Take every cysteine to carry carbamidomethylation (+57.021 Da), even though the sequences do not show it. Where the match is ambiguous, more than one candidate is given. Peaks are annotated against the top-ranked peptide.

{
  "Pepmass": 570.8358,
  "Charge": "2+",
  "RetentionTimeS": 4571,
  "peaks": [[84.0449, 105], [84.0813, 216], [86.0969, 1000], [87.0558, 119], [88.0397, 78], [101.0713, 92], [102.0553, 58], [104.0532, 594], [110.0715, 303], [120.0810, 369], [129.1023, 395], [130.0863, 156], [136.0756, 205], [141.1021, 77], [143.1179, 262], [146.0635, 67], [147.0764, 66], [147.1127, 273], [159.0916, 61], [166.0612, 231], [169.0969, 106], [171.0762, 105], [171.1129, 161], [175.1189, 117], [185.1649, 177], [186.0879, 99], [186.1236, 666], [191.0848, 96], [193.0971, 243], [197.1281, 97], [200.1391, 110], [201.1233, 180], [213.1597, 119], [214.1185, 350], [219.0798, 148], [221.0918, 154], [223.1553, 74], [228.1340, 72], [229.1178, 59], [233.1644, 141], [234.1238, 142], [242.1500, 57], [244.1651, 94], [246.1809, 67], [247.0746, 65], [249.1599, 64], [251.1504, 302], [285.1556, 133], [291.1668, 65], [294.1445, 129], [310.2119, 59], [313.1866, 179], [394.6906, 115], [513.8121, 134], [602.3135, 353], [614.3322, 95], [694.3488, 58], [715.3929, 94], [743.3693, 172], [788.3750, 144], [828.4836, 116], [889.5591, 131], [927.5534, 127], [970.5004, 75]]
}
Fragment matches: Imm-K-NH3 = 84.08 | Imm-L/I = 86.10 | a_1 = 87.06 | Imm-D = 88.04 | y_1-H2O = 129.10 | y_1-NH3 = 130.09 | y_1 = 147.11 | a_2 = 186.12 | b_2 = 214.12 | y_3 = 291.17 | int. IPV = 310.21 | b_3 = 313.19 | y_10++ = 513.81 | y_6 = 602.31 | y_7 = 715.39 | y_8 = 828.48 | y_9 = 927.55
First choice: NVVLIPVDGSK 0.99
Modifications: none; Calculated monoisotopic mass: 1139.6550 Da; Precursor mass error: +1.8 ppm; Explained intensity: 40%; Backbone bonds with an ion: 7 of 10; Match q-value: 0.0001; Species: Nematostella vectensis; Residues the ladder does not order: P6-D8, G9-S10
Probable co-eluting peptide: VANIELYYR/2 at m/z 570.81, with b_2 = 171.11 | y_1 = 175.12 | b_3 = 285.16 | y_4 = 614.33 | y_5 = 743.37 | y_7 = 970.50

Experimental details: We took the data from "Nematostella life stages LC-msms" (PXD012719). Source organism: Nematostella vectensis. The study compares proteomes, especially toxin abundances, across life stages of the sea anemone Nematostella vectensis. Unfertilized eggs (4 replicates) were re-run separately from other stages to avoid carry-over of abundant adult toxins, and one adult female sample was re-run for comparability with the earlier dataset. enzyme=trypsin. Instrument: Q Exactive, HCD.